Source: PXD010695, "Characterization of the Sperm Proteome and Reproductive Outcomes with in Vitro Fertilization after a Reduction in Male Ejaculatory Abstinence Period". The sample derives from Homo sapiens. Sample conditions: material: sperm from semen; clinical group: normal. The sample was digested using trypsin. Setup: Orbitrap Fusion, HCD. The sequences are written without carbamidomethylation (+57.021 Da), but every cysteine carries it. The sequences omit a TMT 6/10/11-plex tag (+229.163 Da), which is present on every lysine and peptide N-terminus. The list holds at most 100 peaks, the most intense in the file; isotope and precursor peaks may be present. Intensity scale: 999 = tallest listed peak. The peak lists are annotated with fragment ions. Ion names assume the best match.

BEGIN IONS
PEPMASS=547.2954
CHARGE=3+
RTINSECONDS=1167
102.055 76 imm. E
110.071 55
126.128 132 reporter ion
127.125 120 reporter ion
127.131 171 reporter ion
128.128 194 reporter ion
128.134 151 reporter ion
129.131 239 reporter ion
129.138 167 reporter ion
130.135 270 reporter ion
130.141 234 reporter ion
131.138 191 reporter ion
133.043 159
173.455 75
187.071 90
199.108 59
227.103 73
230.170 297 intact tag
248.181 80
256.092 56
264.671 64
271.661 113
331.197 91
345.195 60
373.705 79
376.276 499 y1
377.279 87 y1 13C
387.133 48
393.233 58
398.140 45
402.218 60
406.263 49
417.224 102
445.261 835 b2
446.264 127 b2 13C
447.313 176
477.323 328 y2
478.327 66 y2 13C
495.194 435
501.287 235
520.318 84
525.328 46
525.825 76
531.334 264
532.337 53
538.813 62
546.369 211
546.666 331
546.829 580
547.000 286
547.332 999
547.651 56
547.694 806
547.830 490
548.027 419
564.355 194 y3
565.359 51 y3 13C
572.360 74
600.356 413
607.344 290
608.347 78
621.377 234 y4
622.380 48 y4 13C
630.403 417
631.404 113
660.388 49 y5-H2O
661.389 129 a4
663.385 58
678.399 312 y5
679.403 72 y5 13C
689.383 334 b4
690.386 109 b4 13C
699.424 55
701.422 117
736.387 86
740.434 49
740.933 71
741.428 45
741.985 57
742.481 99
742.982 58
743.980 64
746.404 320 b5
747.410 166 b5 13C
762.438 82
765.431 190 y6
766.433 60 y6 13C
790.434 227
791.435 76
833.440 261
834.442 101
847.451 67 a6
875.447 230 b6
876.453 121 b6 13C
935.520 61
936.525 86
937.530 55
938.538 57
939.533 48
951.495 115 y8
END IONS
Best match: TNPFGESGGSTK
P(correct): 99%
Close rivals: nothing close
PTMs: only the fixed ones
Molecular formula: C65[13C]8H116N16[15N]2O24
Calculated mass: 1638.8619 Da
Precursor mass error: +1.5 ppm
Bond coverage: 9 of 11
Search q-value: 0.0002
Protein: DCC-interacting protein 13-alpha (APPL1, Q9UKG1)
Location: 479-490
Taxon: Homo sapiens
Precursor neutral mass: 1638.864 Da